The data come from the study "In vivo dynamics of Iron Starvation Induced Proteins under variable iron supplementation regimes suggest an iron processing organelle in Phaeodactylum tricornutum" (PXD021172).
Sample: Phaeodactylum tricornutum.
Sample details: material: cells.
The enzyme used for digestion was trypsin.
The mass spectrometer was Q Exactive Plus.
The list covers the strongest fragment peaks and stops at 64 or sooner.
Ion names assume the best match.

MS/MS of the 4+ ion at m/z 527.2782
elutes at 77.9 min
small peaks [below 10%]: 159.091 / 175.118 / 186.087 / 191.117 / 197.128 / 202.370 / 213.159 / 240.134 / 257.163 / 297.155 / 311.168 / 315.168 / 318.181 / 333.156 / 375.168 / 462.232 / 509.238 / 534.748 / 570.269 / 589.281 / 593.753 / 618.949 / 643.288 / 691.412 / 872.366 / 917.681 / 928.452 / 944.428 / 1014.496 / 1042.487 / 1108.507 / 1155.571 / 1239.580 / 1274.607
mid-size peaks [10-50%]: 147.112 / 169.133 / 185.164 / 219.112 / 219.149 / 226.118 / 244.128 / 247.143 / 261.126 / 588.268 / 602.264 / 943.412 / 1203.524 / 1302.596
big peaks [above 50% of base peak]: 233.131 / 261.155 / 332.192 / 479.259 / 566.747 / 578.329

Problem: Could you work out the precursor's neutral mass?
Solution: The value is 2105.084 Da, the product of (m/z − 1.00728) and 4.

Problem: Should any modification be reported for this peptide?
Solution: Yes. Reportable: oxidation on M1.

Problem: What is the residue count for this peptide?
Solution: Its length is 18 residues.

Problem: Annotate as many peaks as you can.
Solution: 147.112 y1, 185.164 int. VL-CO, 186.087 int. AN, 191.117 int. FA-CO, 197.128 b2-CH4SO, 213.159 int. VL, 219.112 int. FA, 219.149 int. VF-CO, 233.131 a2, 240.134 y4^2+, 244.128 y2-NH3, 247.143 int. VF, 261.126 b2, 261.155 y2, 311.168 b3-CH4SO, 315.168 y3-NH3, 318.181 int. VFA, 332.192 y3, 333.156 int. FAN, 375.168 b3, 462.232 y4-NH3, 479.259 y4, 509.238 b8^2+, 566.747 b9^2+, 578.329 y5, 593.753 b10-NH3^2+, 602.264 b10^2+, 643.288 b11-NH3^2+, 691.412 y6, 1203.524 b10, 1274.607 a11, 1302.596 b11

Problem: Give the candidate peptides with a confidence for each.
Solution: M(ox)LNEDELRDAVLLVFANK
Chance of being right: 99%

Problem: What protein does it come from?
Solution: ADP-ribosylation factor (Arf1, B7FR50), residues 110 to 127.

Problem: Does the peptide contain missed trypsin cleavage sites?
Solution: Missed cleavage count: 1; located after R8.